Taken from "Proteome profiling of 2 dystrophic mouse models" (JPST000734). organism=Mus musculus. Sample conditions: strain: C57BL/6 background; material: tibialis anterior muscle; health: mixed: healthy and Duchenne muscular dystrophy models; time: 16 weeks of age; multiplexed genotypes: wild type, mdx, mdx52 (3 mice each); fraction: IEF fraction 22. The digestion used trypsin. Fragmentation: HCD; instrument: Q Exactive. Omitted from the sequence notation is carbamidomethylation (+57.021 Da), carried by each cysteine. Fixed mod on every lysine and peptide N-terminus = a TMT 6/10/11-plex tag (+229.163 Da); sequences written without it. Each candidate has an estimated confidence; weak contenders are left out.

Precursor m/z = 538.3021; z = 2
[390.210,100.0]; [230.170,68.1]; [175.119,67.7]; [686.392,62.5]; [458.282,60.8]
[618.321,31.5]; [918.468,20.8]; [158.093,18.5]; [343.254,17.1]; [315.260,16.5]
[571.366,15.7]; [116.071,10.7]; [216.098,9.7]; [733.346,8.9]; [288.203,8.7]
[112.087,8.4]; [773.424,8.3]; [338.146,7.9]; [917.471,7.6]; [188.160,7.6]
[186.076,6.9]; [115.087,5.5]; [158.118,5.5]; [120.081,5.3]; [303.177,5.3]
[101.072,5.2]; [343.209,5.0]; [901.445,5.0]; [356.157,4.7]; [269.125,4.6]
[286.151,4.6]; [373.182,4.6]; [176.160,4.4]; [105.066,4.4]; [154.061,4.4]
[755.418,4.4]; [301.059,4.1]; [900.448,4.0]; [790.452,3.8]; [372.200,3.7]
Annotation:
imm(Q): 101.072
imm(R-NH3): 112.087
y1-NH3: 158.093
y1: 175.119
int. SQ: 216.098
whole tag: 230.170
y2-NH3: 286.151
y2: 303.177
a1: 315.260
b1: 343.254
y3-H2O: 372.200
y3-NH3: 373.182
y3: 390.210
b3: 571.366
b4: 686.392
y6: 733.346
b5-H2O: 755.418
b5: 773.424
Candidate: LLDDSQR
Chance of being right: 65%
Other candidates: LDLDSQR (confidence 30%)
Two adjacent residues could be the other way round.